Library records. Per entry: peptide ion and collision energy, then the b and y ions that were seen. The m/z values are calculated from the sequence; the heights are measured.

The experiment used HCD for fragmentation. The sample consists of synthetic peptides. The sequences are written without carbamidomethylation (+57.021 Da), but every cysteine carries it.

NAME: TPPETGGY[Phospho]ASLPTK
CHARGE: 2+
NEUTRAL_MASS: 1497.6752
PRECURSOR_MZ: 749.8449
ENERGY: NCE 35
│ mass │ norm. int. │ label │
│ 147.11 │ 160 │ y1 │
│ 199.11 │ 529 │ b2 │
│ 248.16 │ 160 │ y2 │
│ 296.16 │ 80 │ b3 │
│ 345.21 │ 999 │ y3 │
│ 425.20 │ 120 │ b4 │
│ 458.30 │ 110 │ y4 │
│ 526.25 │ 10 │ b5 │
│ 545.33 │ 100 │ y5 │
│ 616.37 │ 70 │ y6 │
│ 650.79 │ 220 │ y12++ │
│ 699.32 │ 609 │ y13++ │
│ 859.40 │ 30 │ y7 │
│ 916.42 │ 70 │ y8 │
│ 973.44 │ 210 │ y9 │
│ 1074.49 │ 290 │ y10 │
│ 1203.53 │ 70 │ y11 │
│ 1300.58 │ 450 │ y12 │

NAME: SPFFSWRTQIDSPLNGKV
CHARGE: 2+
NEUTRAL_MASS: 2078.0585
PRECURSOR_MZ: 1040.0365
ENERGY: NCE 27
│ mass │ norm. int. │ label │
│ 246.18 │ 285 │ y2 │
│ 303.20 │ 571 │ y3 │
│ 332.16 │ 143 │ b3 │
│ 417.25 │ 285 │ y4 │
│ 627.38 │ 285 │ y6 │
│ 714.41 │ 571 │ y7 │
│ 908.44 │ 143 │ b7 │
│ 981.50 │ 143 │ b17++ │
│ 1137.55 │ 143 │ b9 │
│ 1250.63 │ 285 │ b10 │
│ 1365.66 │ 999 │ b11 │
│ 1452.69 │ 428 │ b12 │
│ 1662.83 │ 285 │ b14 │

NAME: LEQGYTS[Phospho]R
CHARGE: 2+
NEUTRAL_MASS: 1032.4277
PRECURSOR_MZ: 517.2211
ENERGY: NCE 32
│ mass │ norm. int. │ label │
│ 175.12 │ 90 │ y1 │
│ 243.13 │ 999 │ b2 │
│ 303.62 │ 20 │ y4++ │
│ 332.13 │ 20 │ y5++ │
│ 342.12 │ 120 │ y2 │
│ 371.19 │ 130 │ b3 │
│ 396.16 │ 30 │ y6++ │
│ 428.21 │ 40 │ b4 │
│ 443.16 │ 90 │ y3 │
│ 606.23 │ 90 │ y4 │
│ 663.25 │ 430 │ y5 │
│ 791.31 │ 50 │ y6 │
│ 920.35 │ 80 │ y7 │

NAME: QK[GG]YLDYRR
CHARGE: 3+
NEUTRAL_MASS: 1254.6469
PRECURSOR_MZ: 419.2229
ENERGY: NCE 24
│ mass │ norm. int. │ label │
│ 175.12 │ 30 │ y1 │
│ 247.65 │ 999 │ y3++ │
│ 361.70 │ 30 │ y5++ │
│ 443.23 │ 100 │ y6++ │
│ 564.30 │ 30 │ y7++ │
│ 762.38 │ 30 │ b5 │

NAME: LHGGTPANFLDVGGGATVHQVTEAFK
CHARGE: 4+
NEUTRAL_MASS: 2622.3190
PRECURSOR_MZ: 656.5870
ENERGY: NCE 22
│ mass │ norm. int. │ label │
│ 147.11 │ 11 │ y1 │
│ 251.15 │ 11 │ b2 │
│ 282.15 │ 21 │ b6++ │
│ 374.69 │ 75 │ b8++ │
│ 448.22 │ 387 │ b9++ │
│ 466.24 │ 54 │ b5 │
│ 500.93 │ 32 │ y15+++ │
│ 504.77 │ 129 │ b10++ │
│ 562.28 │ 322 │ b11++ │
│ 576.97 │ 32 │ y17+++ │
│ 580.31 │ 21 │ y10++ │
│ 611.81 │ 107 │ b12++ │
│ 615.83 │ 21 │ y11++ │
│ 625.99 │ 32 │ y18+++ │
│ 634.33 │ 64 │ b7 │
│ 640.33 │ 64 │ b13++ │
│ 644.34 │ 64 │ y12++ │
│ 668.84 │ 11 │ b14++ │
│ 672.85 │ 279 │ y13++ │
│ 697.35 │ 21 │ b15++ │
│ 701.36 │ 999 │ y14++ │
│ 748.37 │ 226 │ b8 │
│ 750.89 │ 333 │ y15++ │
│ 808.41 │ 988 │ y16++ │
│ 822.44 │ 11 │ y7 │
│ 864.95 │ 247 │ y17++ │
│ 895.44 │ 236 │ b9 │
│ 938.48 │ 43 │ y18++ │
│ 959.49 │ 21 │ y8 │
│ 995.51 │ 11 │ y19++ │
│ 1008.53 │ 21 │ b10 │
│ 1123.55 │ 64 │ b11 │

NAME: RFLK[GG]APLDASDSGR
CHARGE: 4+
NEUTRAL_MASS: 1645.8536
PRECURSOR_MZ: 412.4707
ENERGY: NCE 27
│ mass │ norm. int. │ label │
│ 175.12 │ 120 │ y1 │
│ 217.60 │ 20 │ y4++ │
│ 232.14 │ 220 │ y2 │
│ 261.12 │ 60 │ y5++ │
│ 296.64 │ 20 │ y6++ │
│ 304.18 │ 120 │ b2 │
│ 319.17 │ 999 │ y3 │
│ 330.20 │ 140 │ b4++ │
│ 365.72 │ 190 │ b5++ │
│ 414.25 │ 200 │ b6++ │
│ 417.26 │ 310 │ b3 │
│ 434.20 │ 849 │ y4 │
│ 459.22 │ 130 │ y9++ │
│ 470.79 │ 160 │ b7++ │
│ 494.74 │ 40 │ y10++ │
│ 521.23 │ 629 │ y5 │
│ 528.30 │ 310 │ b8++ │
│ 563.82 │ 150 │ b9++ │
│ 592.27 │ 190 │ y6 │
│ 659.40 │ 180 │ b4 │
│ 707.30 │ 280 │ y7 │
│ 730.44 │ 380 │ b5 │
│ 820.38 │ 60 │ y8 │

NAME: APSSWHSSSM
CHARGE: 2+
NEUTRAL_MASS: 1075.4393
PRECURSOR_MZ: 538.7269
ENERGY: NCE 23
│ mass │ norm. int. │ label │
│ 150.06 │ 120 │ y1 │
│ 169.10 │ 150 │ b2 │
│ 237.09 │ 250 │ y2 │
│ 256.13 │ 40 │ b3 │
│ 324.12 │ 30 │ y3 │
│ 343.16 │ 20 │ b4 │
│ 411.15 │ 80 │ y4 │
│ 420.69 │ 30 │ b8++ │
│ 454.68 │ 70 │ y8++ │
│ 464.20 │ 130 │ b9++ │
│ 503.21 │ 999 │ y9++ │
│ 529.24 │ 110 │ b5 │
│ 548.21 │ 70 │ y5 │
│ 666.30 │ 90 │ b6 │
│ 734.29 │ 70 │ y6 │
│ 753.33 │ 30 │ b7 │
│ 821.32 │ 80 │ y7 │
│ 840.36 │ 160 │ b8 │
│ 908.36 │ 410 │ y8 │
│ 927.40 │ 100 │ b9 │
│ 1005.41 │ 60 │ y9 │

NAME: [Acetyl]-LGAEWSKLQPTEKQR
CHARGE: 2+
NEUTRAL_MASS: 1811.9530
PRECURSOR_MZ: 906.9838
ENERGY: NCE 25
│ mass │ norm. int. │ label │
│ 175.12 │ 180 │ y1 │
│ 213.12 │ 120 │ b2 │
│ 284.16 │ 270 │ b3 │
│ 303.18 │ 70 │ y2 │
│ 413.20 │ 470 │ b4 │
│ 431.27 │ 120 │ y3 │
│ 564.33 │ 80 │ y9++ │
│ 599.28 │ 170 │ b5 │
│ 607.85 │ 130 │ y10++ │
│ 686.31 │ 120 │ b6 │
│ 700.89 │ 300 │ y11++ │
│ 758.42 │ 999 │ y6 │
│ 765.41 │ 80 │ y12++ │
│ 800.93 │ 80 │ y13++ │
│ 829.44 │ 220 │ y14++ │
│ 886.47 │ 490 │ y7 │
│ 927.49 │ 250 │ b8 │
│ 999.56 │ 519 │ y8 │
│ 1055.55 │ 300 │ b9 │
│ 1127.65 │ 150 │ y9 │
│ 1214.69 │ 260 │ y10 │
│ 1400.76 │ 100 │ y11 │

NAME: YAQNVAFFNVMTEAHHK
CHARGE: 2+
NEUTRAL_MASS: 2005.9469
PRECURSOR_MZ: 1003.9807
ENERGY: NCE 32
│ mass │ norm. int. │ label │
│ 235.11 │ 140 │ b2 │
│ 284.17 │ 190 │ y2 │
│ 363.17 │ 220 │ b3 │
│ 421.23 │ 250 │ y3 │
│ 477.21 │ 270 │ b4 │
│ 492.27 │ 190 │ y4 │
│ 576.28 │ 280 │ b5 │
│ 621.31 │ 80 │ y5 │
│ 647.31 │ 40 │ b6 │
│ 716.35 │ 40 │ y12++ │
│ 722.36 │ 160 │ y6 │
│ 794.38 │ 70 │ b7 │
│ 822.90 │ 70 │ y14++ │
│ 853.40 │ 290 │ y7 │
│ 886.93 │ 60 │ y15++ │
│ 952.47 │ 110 │ y8 │
│ 1055.49 │ 40 │ b9 │
│ 1066.51 │ 340 │ y9 │
│ 1213.58 │ 509 │ y10 │
│ 1360.65 │ 619 │ y11 │
│ 1431.68 │ 999 │ y12 │
│ 1530.75 │ 130 │ y13 │
│ 1644.80 │ 130 │ y14 │

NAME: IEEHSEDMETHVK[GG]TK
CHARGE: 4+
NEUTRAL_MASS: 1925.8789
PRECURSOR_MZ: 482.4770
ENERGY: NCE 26
│ mass │ norm. int. │ label │
│ 147.11 │ 40 │ y1 │
│ 243.13 │ 60 │ b2 │
│ 255.12 │ 10 │ b4++ │
│ 298.64 │ 10 │ b5++ │
│ 363.72 │ 50 │ y5++ │
│ 414.24 │ 90 │ y6++ │
│ 420.67 │ 10 │ b7++ │
│ 490.30 │ 30 │ y3 │
│ 519.24 │ 80 │ y12+++ │
│ 544.28 │ 30 │ y8++ │
│ 562.26 │ 210 │ y13+++ │
│ 601.80 │ 70 │ y9++ │
│ 605.27 │ 999 │ y14+++ │
│ 666.32 │ 60 │ y10++ │
│ 709.83 │ 120 │ y11++ │
│ 726.43 │ 10 │ y5 │
│ 778.36 │ 40 │ y12++ │

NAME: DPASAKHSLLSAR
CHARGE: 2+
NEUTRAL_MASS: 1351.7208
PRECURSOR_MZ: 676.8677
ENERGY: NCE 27
│ mass │ norm. int. │ label │
│ 175.12 │ 20 │ y1 │
│ 284.12 │ 20 │ b3 │
│ 371.16 │ 30 │ b4 │
│ 442.19 │ 30 │ b5 │
│ 535.31 │ 50 │ y10++ │
│ 570.29 │ 30 │ b6 │
│ 570.83 │ 40 │ y11++ │
│ 619.35 │ 999 │ y12++ │
│ 646.39 │ 60 │ y6 │
│ 783.45 │ 180 │ y7 │
│ 911.54 │ 40 │ y8 │
│ 982.58 │ 30 │ y9 │
│ 1069.61 │ 20 │ y10 │

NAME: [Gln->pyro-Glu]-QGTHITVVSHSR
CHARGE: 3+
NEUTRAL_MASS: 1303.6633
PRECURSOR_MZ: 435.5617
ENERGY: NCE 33
│ mass │ norm. int. │ label │
│ 169.06 │ 10 │ b2 │
│ 175.12 │ 110 │ y1 │
│ 200.11 │ 180 │ y3++ │
│ 243.62 │ 210 │ y4++ │
│ 262.15 │ 240 │ y2 │
│ 293.16 │ 100 │ y5++ │
│ 311.15 │ 80 │ b6++ │
│ 342.69 │ 20 │ y6++ │
│ 393.22 │ 40 │ y7++ │
│ 399.21 │ 310 │ y3 │
│ 407.17 │ 290 │ b4 │
│ 449.76 │ 20 │ y8++ │
│ 486.24 │ 999 │ y4 │
│ 520.25 │ 250 │ b5 │
│ 585.31 │ 350 │ y5 │
│ 621.30 │ 360 │ b6 │
│ 684.38 │ 80 │ y6 │
│ 720.37 │ 240 │ b7 │
│ 785.43 │ 40 │ y7 │
│ 819.44 │ 50 │ b8 │

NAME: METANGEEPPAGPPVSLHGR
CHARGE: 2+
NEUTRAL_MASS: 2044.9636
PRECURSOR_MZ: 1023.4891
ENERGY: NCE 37
│ mass │ norm. int. │ label │
│ 175.12 │ 220 │ y1 │
│ 232.14 │ 130 │ y2 │
│ 261.09 │ 220 │ b2 │
│ 362.14 │ 110 │ b3 │
│ 369.20 │ 170 │ y3 │
│ 433.18 │ 90 │ b4 │
│ 544.30 │ 140 │ y11++ │
│ 569.32 │ 90 │ y5 │
│ 592.83 │ 340 │ y12++ │
│ 862.49 │ 360 │ y8 │
│ 919.51 │ 340 │ y9 │
│ 990.55 │ 90 │ y10 │
│ 1087.60 │ 370 │ y11 │
│ 1184.65 │ 999 │ y12 │